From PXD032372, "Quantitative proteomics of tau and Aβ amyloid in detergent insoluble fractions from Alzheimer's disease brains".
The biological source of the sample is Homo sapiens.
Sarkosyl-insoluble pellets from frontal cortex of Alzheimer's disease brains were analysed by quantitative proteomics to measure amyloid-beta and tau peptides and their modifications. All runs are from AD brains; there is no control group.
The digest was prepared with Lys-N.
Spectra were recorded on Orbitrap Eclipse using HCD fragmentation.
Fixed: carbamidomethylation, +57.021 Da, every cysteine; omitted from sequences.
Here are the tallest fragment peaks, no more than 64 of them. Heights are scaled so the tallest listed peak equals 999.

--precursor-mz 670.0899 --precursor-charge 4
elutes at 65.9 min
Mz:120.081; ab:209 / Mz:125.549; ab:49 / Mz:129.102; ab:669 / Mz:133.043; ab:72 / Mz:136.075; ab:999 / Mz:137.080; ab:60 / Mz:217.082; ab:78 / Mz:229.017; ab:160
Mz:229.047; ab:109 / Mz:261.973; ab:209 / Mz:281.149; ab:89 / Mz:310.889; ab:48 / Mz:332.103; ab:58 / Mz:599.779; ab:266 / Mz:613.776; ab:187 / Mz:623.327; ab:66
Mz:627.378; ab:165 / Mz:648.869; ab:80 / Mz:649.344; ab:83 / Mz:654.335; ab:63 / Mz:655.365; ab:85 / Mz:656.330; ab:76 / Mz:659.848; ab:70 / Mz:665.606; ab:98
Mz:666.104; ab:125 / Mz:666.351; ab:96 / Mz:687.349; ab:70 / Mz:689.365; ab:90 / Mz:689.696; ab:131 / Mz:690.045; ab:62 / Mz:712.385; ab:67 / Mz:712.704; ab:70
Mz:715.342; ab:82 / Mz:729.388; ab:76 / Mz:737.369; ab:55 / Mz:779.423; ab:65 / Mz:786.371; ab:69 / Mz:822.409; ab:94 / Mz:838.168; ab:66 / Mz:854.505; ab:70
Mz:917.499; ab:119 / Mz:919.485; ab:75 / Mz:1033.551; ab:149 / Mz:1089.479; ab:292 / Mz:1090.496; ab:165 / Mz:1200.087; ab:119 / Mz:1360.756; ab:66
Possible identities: {"KGQTLVVQFTVKHEQNIDCGGGYV": "tentative"}
Observed mass: 2676.330 Da
Fragment annotation: 281.149 y2+, 627.378 b6+, 854.505 b8+, 919.485 b16++, 1033.551 b18++, 689.365 b18+++, 120.081 immonium F, 133.043 immonium C(cam), 136.075 immonium Y, 137.080 immonium Y isotope, 689.696 b18+++ isotope